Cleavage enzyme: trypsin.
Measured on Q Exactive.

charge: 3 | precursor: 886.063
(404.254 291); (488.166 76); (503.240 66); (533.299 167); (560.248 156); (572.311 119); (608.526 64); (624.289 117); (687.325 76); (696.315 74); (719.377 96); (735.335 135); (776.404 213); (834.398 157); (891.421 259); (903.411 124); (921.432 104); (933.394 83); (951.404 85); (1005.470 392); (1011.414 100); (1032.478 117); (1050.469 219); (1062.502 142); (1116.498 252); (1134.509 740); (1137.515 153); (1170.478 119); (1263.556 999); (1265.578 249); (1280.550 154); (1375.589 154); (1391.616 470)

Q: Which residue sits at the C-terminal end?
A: Lysine, written K.

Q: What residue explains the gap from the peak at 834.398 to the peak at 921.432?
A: Delta = 87.034; match: serine (S) (residue mass 87.032).

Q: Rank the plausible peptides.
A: VSEKQDFSESQQEENDGWETVGK
Assignment confidence: 99%
Could also be: none

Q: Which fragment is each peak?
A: 404.254 y4, 488.166 int EEND, 503.240 y9++, 533.299 y5, 560.248 b10-H2O++, 572.311 b5, 624.289 b11-H2O++, 687.325 b6, 696.315 y12++, 719.377 y6, 776.404 y7, 834.398 b7, 891.421 y8, 903.411 b8-H2O, 921.432 b8, 1005.470 y9, 1032.478 b9-H2O, 1050.469 b9, 1116.498 y10-H2O, 1134.509 y10, 1137.515 b10, 1263.556 y11, 1265.578 b11, 1375.589 b12-H2O, 1391.616 y12

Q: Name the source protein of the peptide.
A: Putative serine protease-like protein (Q8RWB6), residues 98 to 120; the same sequence is also encoded elsewhere (other genes: 1).

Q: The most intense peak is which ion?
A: The identity of the m/z 1263.556 peak is y11: the last 11 residues (EENDGWETVGK), charge 1+.

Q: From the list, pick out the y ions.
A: y4, y5, y6, y7, y8, y9, y10, y11 and y12.